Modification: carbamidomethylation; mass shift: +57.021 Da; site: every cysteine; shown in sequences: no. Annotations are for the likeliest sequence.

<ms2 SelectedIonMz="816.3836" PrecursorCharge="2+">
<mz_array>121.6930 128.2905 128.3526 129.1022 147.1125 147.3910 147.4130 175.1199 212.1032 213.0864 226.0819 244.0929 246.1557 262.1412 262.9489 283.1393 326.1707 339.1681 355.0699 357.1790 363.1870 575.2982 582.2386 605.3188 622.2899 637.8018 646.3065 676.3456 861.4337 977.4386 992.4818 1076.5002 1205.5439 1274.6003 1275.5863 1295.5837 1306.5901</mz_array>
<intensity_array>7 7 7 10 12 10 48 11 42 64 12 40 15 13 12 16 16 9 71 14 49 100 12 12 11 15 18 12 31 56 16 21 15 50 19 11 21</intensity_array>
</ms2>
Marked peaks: 175.1199 -> y1 | 246.1557 -> y2 | 575.2982 -> y5 | 977.4386 -> y9 | 1076.5002 -> y10 | 1205.5439 -> y11 | 1306.5901 -> y12 | 213.0864 -> b2 | 326.1707 -> b3
Leading candidate: PDITEVSEADPMTAR 0.99
Chemical formula: C67H110N18O27S
Theoretical neutral mass: 1630.7509 Da
Error: +1.1 ppm
Explained intensity: 35%
Backbone bonds with an ion: 8 of 14
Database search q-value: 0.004
Neutral mass: 1630.753 Da
Specificity: one end was not made by the enzyme
Order not fixed by the main ion series: P1-D2, S7-D10, P11-T13

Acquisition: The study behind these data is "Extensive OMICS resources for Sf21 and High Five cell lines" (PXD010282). Species listed for the study: Spodoptera frugiperda and Trichoplusia ni. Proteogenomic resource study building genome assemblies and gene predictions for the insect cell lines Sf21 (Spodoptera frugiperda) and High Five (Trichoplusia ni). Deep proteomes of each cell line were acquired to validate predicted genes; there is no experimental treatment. Recorded for this sample: strain: High Five; material: cells; extract: tryptic peptides, high pH reversed-phase prefractionated; method: MaxQuant Andromeda peak list, HCD FTMS. The peptides result from digestion with trypsin. These are deconvoluted peaks, so an ion of higher charge, the precursor included, can appear at its 1+ m/z.